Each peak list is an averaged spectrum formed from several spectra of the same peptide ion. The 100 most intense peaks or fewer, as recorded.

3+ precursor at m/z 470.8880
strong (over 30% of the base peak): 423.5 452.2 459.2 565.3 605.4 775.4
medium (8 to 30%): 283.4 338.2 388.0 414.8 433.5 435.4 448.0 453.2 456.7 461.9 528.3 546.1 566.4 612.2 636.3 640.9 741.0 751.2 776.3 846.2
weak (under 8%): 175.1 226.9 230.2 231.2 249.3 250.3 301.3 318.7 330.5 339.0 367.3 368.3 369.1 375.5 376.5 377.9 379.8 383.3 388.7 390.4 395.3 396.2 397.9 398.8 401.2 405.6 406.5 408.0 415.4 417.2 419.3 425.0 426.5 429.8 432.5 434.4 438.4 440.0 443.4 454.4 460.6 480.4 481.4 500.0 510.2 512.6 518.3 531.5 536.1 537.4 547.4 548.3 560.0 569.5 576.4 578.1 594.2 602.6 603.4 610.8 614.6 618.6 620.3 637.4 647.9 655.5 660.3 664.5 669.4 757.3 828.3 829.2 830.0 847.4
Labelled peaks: y1+ +R (175.1), y2+ +Y (338.2), y3+ +N (452.2), y4+ +L (565.3), y4++ (283.4), y5+ +A (636.3), y6+ +D (751.2), y7++ +N (433.5), y10++ +EDI (612.2), b5+ (546.1), b6+ +N (660.3), b7+ +D (775.4), b7++ (388.0), b8+ +A (846.2), b8++ (423.5), b8-H2O++ (414.8), b5-H2O+ or b10-H2O++ (528.3), y3+ 13C (453.2), y4+ 13C (566.4), y5+ 13C (637.4), b7+ 13C (776.3)
Proposed peptide: TSEDINDALNYR 99%
Formula: C58H91N17O24; Calculated monoisotopic mass: 1409.6423 Da; Source protein: Dihydroneopterin triphosphate 2'-epimerase (folX, P0AC19); Position in protein: 47-58; Protein's organism: Escherichia coli

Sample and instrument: The sample was prepared from Escherichia coli. Precursor fragmentation: CID. Expect fragment mass errors of up to 0.5 m/z.